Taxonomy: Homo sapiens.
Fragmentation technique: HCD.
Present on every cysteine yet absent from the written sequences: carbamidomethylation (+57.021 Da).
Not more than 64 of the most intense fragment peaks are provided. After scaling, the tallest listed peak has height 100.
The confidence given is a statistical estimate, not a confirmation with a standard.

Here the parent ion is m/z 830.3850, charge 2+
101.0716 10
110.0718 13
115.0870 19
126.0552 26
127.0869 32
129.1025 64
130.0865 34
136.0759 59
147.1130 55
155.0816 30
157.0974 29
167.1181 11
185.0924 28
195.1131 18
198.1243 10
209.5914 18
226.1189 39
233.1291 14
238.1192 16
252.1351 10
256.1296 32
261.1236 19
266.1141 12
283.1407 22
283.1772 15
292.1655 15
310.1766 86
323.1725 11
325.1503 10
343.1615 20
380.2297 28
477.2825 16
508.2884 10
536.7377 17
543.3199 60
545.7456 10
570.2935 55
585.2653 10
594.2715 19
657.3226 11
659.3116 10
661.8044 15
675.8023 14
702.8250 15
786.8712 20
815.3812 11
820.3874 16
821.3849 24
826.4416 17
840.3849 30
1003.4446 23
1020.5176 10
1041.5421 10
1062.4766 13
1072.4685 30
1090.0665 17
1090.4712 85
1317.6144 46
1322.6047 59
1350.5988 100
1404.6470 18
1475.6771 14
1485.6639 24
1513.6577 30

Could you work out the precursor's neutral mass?
Taking the proton mass 1.00728 off the m/z and then multiplying by 2 gives 1658.755 Da.

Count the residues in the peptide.
A total of 14 residues.

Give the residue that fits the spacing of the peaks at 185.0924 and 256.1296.
The residue matching the gap of 71.0372 is alanine (A), residue mass 71.0371.

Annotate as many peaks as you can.
147.1130: y1 +K
310.1766: y2 +Y
570.2935: y4 +PY
657.3226: y5 +S
820.3874: y6 +Y
1317.6144: y10
659.3116: y10^2+
1404.6470: y11 +S
702.8250: y11^2+
1475.6771: y12 +A
786.8712: y13^2+ +P
185.0924: b2 +SP
256.1296: b3 +A
343.1615: b4 +S
840.3849: b8
1003.4446: b9 +Y
1090.4712: b10 +S
545.7456: b10^2+
594.2715: b11^2+ +P
1350.5988: b12 +Y
675.8023: b12^2+
1513.6577: b13 +Y
129.1025: y1-18
130.0865: y1-17
292.1655: y2-18
238.1192: b3-18
325.1503: b4-18
1072.4685: b10-18
536.7377: b10-18^2+
585.2653: b11-18^2+
157.0974: a2
1322.6047: a12
1485.6639: a13
821.3849: precursor-18^2+
233.1291: internal-PY-28
261.1236: internal-PY
136.0759: imm(Y)

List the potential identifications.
{"SPASPERDYSPYYK": 0.99}

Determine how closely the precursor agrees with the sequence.
Theoretical m/z = 830.3861, thus error = -1.3 ppm.

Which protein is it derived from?
Keratin, type I cytoskeletal 13 (KRT13, P13646), residues 144 to 157.

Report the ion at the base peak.
At m/z 1350.5988 the ion is b12, which denotes the first 12 residues (SPASPERDYSPY), charge 1+.